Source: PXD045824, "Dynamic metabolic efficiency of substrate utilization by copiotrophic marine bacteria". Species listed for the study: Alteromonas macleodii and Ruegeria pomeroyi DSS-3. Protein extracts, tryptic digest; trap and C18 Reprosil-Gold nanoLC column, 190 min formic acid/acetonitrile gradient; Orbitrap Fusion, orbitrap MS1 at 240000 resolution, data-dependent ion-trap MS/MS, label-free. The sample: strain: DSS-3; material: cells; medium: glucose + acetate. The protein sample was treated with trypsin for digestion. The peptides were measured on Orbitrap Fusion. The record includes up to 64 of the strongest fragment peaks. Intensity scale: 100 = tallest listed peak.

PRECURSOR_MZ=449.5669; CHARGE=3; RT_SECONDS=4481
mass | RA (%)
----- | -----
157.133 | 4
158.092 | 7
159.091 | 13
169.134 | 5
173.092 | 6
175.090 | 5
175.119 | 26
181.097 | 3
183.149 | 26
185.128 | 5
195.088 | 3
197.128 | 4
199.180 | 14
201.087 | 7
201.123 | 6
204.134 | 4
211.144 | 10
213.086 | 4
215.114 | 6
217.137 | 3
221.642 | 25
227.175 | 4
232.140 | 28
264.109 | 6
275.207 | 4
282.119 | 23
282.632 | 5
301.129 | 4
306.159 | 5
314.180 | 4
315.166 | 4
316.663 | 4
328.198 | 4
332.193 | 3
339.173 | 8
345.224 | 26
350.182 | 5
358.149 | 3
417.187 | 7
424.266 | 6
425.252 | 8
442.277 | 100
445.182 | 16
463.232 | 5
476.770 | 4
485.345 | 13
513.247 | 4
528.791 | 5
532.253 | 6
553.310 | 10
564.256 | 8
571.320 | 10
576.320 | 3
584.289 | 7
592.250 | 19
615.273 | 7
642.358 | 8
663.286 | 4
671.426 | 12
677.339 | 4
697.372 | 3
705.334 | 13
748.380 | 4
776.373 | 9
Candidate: SGHYFLAEPIGR, 99%
Modifications: none
Elemental formula: C62H91N17O17
Matched intensity: 71%
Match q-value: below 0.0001
Organism: Ruegeria pomeroyi
Neutral mass: 1345.679 Da
Peak assignments: 157.133 internal-LA-CO; 158.092 y1-NH3; 173.092 internal-AE-CO; 175.119 y1; 183.149 internal-PI-CO; 185.128 internal-LA; 195.088 internal-GH; 201.087 internal-AE; 211.144 internal-PI; 215.114 y2-NH3; 221.642 y4^2; 232.140 y2; 264.109 b3-H2O; 282.119 b3; 301.129 internal-HY; 328.198 y3-NH3; 345.224 y3; 358.149 internal-GHY; 417.187 a4; 424.266 y4-H2O; 425.252 y4-NH3; 442.277 y4; 445.182 b4; 553.310 y5-H2O; 564.256 a5; 571.320 y5; 592.250 b5; 642.358 y6; 677.339 a6; 705.334 b6; 748.380 a7; 776.373 b7